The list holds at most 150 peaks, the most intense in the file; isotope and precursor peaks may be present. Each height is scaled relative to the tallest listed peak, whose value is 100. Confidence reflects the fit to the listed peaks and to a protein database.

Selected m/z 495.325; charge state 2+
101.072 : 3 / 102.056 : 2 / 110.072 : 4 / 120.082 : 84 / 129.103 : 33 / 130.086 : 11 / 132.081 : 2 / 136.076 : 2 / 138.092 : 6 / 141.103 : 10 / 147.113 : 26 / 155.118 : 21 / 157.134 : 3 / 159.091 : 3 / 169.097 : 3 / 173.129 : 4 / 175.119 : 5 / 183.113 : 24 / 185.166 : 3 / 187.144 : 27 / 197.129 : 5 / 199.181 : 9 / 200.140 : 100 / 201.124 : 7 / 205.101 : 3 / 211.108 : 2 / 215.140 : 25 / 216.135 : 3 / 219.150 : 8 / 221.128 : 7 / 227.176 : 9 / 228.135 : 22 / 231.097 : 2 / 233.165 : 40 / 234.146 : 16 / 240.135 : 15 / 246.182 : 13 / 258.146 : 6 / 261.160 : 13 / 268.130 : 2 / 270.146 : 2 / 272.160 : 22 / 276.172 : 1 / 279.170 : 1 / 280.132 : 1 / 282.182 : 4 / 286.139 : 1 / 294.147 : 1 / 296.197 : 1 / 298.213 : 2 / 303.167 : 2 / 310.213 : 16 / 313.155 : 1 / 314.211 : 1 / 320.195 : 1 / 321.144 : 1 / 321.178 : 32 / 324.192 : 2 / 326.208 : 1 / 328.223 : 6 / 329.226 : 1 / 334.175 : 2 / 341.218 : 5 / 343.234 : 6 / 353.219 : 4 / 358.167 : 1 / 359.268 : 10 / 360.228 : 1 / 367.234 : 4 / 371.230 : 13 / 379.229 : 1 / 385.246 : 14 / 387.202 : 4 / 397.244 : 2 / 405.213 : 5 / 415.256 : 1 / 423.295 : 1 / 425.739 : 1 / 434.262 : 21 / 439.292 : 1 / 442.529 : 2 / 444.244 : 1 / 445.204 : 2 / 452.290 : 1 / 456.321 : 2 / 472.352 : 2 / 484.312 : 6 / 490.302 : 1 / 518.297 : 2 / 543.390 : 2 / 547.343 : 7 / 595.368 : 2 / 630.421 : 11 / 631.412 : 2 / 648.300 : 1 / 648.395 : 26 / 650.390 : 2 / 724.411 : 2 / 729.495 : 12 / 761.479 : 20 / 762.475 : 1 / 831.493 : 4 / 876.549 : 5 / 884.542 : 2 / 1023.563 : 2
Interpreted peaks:
m/z 147.113: y1+ +K
m/z 246.182: y2+ +V
m/z 359.268: y3+ +L
m/z 472.352: y4+ +I
m/z 543.390: y5+ +A
m/z 630.421: y6+ +S
m/z 729.495: y7+ +V
m/z 876.549: y8+ +F
m/z 261.160: b2+ +IF
m/z 360.228: b3+ +V
m/z 518.297: b5+ +SA
m/z 129.103: y1-H2O+
m/z 130.086: y1-NH3+
m/z 233.165: a2+
m/z 490.302: a5+
m/z 240.135: int VSA-H2O
m/z 258.146: int VSA
m/z 272.160: int SAI
m/z 298.213: int AIL
m/z 334.175: int FVS
m/z 371.230: int VSAI
m/z 385.246: int SAIL
m/z 405.213: int FVSA
m/z 120.082: immonium F
Sequence: IFVSAILVK
Reliability: confident, 99%
Calculated monoisotopic mass: 988.6321 Da | Share of listed intensity explained: 38% | Protein: Ion-translocating oxidoreductase complex subunit A (rsxA, A0A0B7GW40)
Apparently also in the isolation window: NLITILSSK (2+, m/z 494.81): b2+ 228.135, y2+ 234.146, y3+ 321.178, b3+ 341.218, y4+ 434.262, y5+ 547.343, y6+ 648.395, y7+ 761.479

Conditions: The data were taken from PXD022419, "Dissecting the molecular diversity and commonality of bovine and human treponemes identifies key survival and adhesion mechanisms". Conditions of this sample: material: cell pellet. Enzyme used for proteolysis: trypsin. Instrument for these spectra: Q Exactive.